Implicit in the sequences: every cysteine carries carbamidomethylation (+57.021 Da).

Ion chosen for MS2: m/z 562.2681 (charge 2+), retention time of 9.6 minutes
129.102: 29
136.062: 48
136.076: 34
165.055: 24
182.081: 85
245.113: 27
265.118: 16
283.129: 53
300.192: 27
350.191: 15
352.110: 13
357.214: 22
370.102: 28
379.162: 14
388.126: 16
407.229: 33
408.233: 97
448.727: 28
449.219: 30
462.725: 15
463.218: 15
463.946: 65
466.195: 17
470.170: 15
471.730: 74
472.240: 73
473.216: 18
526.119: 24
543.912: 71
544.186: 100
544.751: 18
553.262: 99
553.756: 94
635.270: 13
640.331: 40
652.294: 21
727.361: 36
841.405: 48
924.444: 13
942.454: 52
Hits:
1. KEVDPASNTY, probability 99%
Modifications: none
Elemental formula: C48H74N12O19
Mass error: +2.1 ppm
Intensity explained: 54%
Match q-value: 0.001
Source protein: Melanoma-associated antigen 4 (MAGEA4, P43358)
Position in protein: 168-177
Organism: Homo sapiens
Order taken from the database: K1-V3, P5-A6
Peak annotations:
- 136.08: Y immonium
- 182.08: y1
- 265.12: y2-18
- 283.13: y2
- 357.21: b3
- 379.16: y3-18
- 462.73: b9-18(2+)
- 463.22: b9-17(2+)
- 466.20: y4-18
- 471.73: b9(2+)
- 472.24: b4
- 553.26: precursor-18(2+)
- 553.76: precursor-17(2+)
- 635.27: y6-17
- 640.33: b6
- 652.29: y6
- 727.36: b7
- 841.41: b8
- 924.44: b9-18
- 942.45: b9

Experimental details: Sample from Homo sapiens. Sample conditions: strain: A375; material: melanoma cells; genotype: wild type; extract: MHC class I immunopeptides (mild acid elution); method: Orbitrap Astral, data dependent acquisition. The experiment did not involve protease digestion of the sample. Fragmentation: HCD.